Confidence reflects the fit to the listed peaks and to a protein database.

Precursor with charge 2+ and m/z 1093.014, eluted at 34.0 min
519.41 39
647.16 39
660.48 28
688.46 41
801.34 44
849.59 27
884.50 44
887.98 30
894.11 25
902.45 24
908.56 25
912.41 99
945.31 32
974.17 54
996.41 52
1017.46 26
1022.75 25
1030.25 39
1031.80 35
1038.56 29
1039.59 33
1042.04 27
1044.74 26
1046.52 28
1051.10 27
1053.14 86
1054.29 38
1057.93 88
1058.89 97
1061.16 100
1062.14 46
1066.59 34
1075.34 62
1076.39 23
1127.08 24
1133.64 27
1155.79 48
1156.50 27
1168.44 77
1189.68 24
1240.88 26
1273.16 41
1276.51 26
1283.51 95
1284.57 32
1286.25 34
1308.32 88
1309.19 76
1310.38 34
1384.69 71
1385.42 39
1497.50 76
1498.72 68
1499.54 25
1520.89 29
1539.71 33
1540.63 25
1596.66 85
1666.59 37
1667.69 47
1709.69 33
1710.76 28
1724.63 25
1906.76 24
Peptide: AFGAEIVLTDGDM[+15.9949]AMQGSIDK - probable, 90%; alternatively AFGAEIVLTDGDMAM[+15.9949]QGSIDK - unlikely, 5%
Explained intensity: 40% | Backbone bonds with an ion: 11 of 20 | Observed mass: 2184.013 Da | Order not fixed by the main ion series: F2-E5, G11-D12, A14-M15, G17-K21
What each peak is under the best match:
* 519.41 = y5
* 647.16 = y6
* 849.59 = y8
* 996.41 = y9
* 1168.44 = y11
* 1283.51 = y12
* 1384.69 = y13
* 1497.50 = y14
* 1596.66 = y15
* 1709.69 = y16
* 1057.93 = y20^2
* 688.46 = b7
* 801.34 = b8
* 902.45 = b9
* 1017.46 = b10
* 1189.68 = b12
* 1666.59 = b16
* 884.50 = b9-H2O
* 1906.76 = b19-NH3
* 660.48 = a7
* 1046.52 = a11
* 1284.57 = y12 13C
* 1667.69 = b16 13C
* 1710.76 = y16 13C

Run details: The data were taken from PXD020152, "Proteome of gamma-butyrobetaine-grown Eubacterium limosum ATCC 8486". In terms of species, the sample is from Eubacterium limosum. Sample details: strain: ATCC 8486; genome: CP019962.1; material: cells; treatment: gamma-butyrobetaine as growth substrate; dose: 50 mM; medium: defined anaerobic low salt medium. The proteins underwent trypsin digestion. The mass spectrometer used for acquisition was Orbitrap Fusion. Expect fragment mass errors of up to 0.5 m/z.